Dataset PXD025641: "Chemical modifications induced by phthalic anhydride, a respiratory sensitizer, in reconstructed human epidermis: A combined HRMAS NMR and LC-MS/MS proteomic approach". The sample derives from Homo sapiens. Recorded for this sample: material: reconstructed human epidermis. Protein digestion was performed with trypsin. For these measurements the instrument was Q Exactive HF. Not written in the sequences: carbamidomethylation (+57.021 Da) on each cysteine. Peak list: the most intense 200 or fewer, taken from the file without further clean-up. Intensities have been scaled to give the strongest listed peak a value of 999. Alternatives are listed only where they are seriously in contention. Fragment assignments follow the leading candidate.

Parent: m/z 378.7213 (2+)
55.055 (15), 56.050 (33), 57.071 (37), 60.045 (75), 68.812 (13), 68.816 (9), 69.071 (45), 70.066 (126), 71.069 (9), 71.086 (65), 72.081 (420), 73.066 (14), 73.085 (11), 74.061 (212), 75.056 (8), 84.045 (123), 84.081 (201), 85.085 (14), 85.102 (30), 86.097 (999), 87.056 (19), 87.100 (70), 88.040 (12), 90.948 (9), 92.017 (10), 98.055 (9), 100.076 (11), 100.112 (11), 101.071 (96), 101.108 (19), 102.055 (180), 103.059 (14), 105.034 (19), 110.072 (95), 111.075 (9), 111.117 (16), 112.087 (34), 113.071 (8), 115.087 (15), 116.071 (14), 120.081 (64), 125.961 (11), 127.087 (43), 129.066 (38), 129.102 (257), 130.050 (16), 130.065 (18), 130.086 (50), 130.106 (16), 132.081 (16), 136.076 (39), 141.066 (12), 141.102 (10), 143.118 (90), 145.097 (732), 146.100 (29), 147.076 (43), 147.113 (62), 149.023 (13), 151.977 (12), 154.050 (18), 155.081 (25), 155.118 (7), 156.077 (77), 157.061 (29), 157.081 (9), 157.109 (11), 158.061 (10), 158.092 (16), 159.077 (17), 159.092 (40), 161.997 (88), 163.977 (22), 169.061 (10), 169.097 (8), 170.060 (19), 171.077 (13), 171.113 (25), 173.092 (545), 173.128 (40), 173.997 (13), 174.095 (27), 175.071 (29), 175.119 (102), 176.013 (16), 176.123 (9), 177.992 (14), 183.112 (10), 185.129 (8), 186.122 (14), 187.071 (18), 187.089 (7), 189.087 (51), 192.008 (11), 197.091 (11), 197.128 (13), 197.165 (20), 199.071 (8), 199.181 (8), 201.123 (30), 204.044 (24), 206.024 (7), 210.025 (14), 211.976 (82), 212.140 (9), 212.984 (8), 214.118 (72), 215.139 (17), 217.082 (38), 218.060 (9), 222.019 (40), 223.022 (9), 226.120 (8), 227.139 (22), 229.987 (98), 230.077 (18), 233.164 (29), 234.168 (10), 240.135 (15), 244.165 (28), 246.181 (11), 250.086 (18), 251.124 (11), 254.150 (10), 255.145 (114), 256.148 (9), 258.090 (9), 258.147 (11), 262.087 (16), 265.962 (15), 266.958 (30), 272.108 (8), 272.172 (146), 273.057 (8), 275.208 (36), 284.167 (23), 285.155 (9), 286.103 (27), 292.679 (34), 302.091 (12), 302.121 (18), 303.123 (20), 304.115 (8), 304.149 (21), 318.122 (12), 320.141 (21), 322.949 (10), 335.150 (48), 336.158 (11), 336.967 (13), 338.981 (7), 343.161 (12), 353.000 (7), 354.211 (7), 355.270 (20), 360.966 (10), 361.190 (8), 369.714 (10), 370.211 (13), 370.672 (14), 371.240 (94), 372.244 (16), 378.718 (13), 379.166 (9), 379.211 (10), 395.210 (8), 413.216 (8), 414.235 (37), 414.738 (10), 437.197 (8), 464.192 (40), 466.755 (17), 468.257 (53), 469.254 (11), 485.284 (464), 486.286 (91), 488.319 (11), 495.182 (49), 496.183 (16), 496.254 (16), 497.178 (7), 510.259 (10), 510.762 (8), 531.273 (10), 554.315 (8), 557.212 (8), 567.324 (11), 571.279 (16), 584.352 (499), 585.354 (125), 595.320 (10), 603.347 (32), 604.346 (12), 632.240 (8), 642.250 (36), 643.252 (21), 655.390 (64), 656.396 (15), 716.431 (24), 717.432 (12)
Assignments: y1 +R 175.119, y2 +P 272.172, y3 +V 371.240, y4 +N 485.284, y5 +V 584.352, y5++ 292.679, y6 +A 655.390, b2 +TA 173.092, y1-H2O 157.109, y1-NH3 158.092, y2-NH3 255.145, y3-NH3 354.211, y4-NH3 468.257, y5-NH3 567.324, y5-NH3++ 284.167, b2-H2O 155.081, b3-H2O 254.150, a1 74.061, a2 145.097, a3 244.165, precursor-H2O++ 369.714, precursor-NH3++ 370.211, int AV-CO 143.118, int AV 171.113, int VN-CO 186.122, int VP 197.128, int VN 214.118, int AVN 285.155, imm P 70.066, imm V 72.081, imm N 87.056, imm R-NH3 112.087, imm P isotope 71.069, imm V isotope 73.085, a2 isotope 146.100, b2 isotope 174.095, y1 isotope 176.123, y2-NH3 isotope 256.148, y3 isotope 372.244, y4 isotope 486.286, y5 isotope 585.354, y6 isotope 656.396
Possible identities:
* TAVNVPR | 99%
Mods: none
Chemical formula: C32H57N11O10
Calculated mass: 755.4290 Da
Precursor error: -1.2 ppm
Share of listed intensity explained: 46%
Cleavages seen: 6 of 6
Observed mass: 755.428 Da
Residues the ladder does not order: none